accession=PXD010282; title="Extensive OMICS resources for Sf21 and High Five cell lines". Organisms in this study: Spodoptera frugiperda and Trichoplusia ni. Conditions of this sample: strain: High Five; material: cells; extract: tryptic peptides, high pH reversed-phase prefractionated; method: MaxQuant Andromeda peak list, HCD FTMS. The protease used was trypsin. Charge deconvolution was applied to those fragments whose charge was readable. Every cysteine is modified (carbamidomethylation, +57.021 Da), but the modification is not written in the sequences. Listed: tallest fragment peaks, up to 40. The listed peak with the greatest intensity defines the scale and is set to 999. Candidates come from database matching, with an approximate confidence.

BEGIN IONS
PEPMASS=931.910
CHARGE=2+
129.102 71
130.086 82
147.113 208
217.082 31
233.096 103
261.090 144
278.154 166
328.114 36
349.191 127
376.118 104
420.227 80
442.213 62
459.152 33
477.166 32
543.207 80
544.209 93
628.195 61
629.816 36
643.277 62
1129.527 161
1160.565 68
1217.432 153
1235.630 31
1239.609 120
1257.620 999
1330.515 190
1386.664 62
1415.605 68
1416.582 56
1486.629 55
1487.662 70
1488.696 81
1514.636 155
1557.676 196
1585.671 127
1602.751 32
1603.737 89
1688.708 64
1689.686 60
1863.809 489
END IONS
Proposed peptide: MEDTEPFSEELLAAMK with a sodium ion in place of a proton (+21.982 Da); the site is not settled [90%]
Matched peaks:
y(11) 1257.620
y(1) 147.113
a(14) 1557.676
b(11) 1330.515
y(2) 278.154
b(13) 1514.636
b(10) 1217.432
b(2) 261.090
y(3) 349.191
b(14) 1585.671
y(11)-H2O 1239.609
b(3) 376.118
a(2) 233.096
y(1)-NH3 130.086
y(4) 420.227
y(1)-H2O 129.102
y(10) 1160.565
y(12) 1386.664
b(4)-H2O 459.152
b(4) 477.166
int(DT) 217.082